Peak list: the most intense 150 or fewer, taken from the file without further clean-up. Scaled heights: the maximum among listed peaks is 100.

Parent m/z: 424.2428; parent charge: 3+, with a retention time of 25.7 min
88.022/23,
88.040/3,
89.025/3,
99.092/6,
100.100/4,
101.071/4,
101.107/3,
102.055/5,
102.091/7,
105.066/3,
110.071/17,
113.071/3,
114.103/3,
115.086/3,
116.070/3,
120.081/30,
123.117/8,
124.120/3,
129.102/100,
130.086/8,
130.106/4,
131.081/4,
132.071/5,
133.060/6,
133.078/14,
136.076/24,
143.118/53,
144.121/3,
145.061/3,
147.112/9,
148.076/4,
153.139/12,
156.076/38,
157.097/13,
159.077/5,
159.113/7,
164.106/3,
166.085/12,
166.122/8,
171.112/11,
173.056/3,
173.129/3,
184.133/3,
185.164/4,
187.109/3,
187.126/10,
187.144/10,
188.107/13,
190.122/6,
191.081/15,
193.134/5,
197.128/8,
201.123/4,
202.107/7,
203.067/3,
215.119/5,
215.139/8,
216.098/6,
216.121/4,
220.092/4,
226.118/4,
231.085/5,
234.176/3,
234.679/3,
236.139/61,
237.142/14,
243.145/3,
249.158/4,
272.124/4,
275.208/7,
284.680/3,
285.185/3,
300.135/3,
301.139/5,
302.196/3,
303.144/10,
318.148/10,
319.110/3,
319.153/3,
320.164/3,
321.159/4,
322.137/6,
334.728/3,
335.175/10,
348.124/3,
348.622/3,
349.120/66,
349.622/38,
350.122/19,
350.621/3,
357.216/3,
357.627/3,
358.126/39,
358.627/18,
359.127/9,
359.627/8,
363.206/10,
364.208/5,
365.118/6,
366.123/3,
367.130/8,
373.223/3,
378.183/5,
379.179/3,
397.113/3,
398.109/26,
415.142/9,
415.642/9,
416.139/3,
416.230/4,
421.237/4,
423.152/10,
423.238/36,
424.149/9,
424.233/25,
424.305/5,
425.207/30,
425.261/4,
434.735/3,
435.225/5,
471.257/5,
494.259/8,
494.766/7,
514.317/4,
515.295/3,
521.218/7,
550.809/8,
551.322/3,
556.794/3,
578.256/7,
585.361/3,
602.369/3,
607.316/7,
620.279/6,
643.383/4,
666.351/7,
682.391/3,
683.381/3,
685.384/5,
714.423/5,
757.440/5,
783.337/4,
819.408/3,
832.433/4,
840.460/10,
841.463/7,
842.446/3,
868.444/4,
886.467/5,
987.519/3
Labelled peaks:
* 143.118 = a2
* 156.076 = y1
* 120.081 = imm. F
* 110.071 = imm. H
* 171.112 = b2
* 303.144 = y2
* 494.259 = y8++
* 550.809 = y9++
* 435.225 = y7-NH3++
* 102.055 = imm. E
* 886.467 = y7
* 757.440 = y6
* 416.230 = y3
* 643.383 = y5
* 434.735 = y7-H2O++
* 144.121 = a2 iso1
* 987.519 = y8
* 101.107 = imm. K
* 515.295 = y4
Peptide: AVLTENKVLFH (very strong, 99%)
Mods: none; Elemental formula: C59H95N15O16; Monoisotopic mass: 1269.7081 Da; Backbone bonds with an ion: 9 of 10; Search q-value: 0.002; Protein match: Myotubularin-related protein 13 (SBF2, Q86WG5); Residues whose order the peaks leave open: A1-V2

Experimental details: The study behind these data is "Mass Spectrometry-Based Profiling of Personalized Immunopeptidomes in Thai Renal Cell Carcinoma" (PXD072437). The sample is from Homo sapiens. Recorded for this sample: material: kidney tumour tissue; clinical group: renal cell carcinoma; extract: HLA class I immunopeptides (W6/32 immunoprecipitation); fraction: 3. These peptides were analyzed without prior protease digestion. Measurements were performed with Q Exactive HF as the instrument.